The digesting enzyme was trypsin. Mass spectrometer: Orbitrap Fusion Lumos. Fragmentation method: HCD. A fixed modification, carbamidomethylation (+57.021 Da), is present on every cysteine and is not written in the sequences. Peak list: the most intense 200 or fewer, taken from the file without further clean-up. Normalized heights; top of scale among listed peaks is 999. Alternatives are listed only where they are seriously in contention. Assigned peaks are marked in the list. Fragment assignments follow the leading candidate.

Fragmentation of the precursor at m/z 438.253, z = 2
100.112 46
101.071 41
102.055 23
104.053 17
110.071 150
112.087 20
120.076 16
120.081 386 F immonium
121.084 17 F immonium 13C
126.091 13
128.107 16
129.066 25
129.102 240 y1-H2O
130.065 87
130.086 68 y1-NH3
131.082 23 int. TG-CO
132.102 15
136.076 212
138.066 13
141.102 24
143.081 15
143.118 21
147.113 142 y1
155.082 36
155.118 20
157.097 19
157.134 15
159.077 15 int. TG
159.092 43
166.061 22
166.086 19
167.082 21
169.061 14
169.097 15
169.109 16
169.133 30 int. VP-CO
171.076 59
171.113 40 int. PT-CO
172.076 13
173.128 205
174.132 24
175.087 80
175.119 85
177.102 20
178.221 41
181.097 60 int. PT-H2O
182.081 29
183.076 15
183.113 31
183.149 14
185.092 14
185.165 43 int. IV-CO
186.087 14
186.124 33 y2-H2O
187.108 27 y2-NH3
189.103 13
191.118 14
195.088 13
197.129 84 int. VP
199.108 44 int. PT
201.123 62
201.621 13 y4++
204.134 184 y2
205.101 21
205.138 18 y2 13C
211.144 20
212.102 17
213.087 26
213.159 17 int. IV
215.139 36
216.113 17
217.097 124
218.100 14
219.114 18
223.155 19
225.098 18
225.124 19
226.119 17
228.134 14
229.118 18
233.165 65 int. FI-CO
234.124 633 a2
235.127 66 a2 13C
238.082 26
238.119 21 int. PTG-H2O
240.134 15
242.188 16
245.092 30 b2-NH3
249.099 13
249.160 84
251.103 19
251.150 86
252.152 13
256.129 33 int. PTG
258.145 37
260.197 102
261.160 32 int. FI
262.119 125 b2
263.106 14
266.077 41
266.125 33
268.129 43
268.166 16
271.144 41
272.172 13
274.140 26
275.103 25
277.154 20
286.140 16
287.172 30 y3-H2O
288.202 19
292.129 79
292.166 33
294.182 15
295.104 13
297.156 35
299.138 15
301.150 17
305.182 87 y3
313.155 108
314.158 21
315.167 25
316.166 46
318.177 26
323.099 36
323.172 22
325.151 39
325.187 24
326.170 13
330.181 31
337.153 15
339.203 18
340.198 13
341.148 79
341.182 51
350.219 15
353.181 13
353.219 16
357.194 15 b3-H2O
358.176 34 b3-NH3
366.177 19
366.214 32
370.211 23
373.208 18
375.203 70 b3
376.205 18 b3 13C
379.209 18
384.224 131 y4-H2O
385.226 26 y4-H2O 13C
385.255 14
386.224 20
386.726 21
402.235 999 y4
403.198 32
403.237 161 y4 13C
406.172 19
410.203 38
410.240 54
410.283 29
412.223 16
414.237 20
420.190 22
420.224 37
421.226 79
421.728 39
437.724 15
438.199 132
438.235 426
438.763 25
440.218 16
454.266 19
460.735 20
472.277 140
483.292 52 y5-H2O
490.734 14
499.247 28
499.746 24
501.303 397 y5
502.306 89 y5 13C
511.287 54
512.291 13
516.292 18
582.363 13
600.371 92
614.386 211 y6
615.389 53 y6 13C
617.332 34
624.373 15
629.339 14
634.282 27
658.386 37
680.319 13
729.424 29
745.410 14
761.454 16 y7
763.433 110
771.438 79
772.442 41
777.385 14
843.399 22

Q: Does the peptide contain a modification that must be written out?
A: The answer is no.

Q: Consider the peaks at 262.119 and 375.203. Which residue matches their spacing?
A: Taking the difference yields 113.084, in agreement with leucine or isoleucine (L/I), residue mass 113.084.

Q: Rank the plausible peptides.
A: NFIVPTGK
Confidence: 99%

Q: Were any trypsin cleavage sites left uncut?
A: No, none.

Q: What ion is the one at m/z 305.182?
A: m/z 305.182: y3, the last 3 residues (TGK), charge 1+.